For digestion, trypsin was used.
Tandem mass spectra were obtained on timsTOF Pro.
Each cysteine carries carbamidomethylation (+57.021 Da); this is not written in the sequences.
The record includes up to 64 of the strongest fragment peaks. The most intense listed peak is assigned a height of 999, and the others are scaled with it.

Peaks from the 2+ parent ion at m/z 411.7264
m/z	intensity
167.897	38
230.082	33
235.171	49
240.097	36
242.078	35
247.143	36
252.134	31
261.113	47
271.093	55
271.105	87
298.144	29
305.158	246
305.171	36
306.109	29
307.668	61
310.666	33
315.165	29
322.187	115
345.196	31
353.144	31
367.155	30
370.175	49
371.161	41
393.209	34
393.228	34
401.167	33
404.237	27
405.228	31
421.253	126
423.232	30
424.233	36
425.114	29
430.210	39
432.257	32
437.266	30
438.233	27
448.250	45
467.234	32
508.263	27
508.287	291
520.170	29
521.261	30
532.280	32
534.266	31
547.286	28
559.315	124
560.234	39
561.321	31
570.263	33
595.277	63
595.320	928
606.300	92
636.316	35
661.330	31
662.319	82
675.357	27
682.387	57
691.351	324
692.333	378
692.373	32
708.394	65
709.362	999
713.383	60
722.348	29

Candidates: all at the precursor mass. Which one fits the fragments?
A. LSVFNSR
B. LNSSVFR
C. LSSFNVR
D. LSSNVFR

Select B (LNSSVFR).

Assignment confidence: confident
Peak labels:
- int. VF, 247.14
- y2-NH3, 305.16
- b3, 315.17
- y2, 322.19
- y3, 421.25
- y4, 508.29
- y5, 595.32
- y6-H2O, 691.35
- y6-NH3, 692.33
- y6, 709.36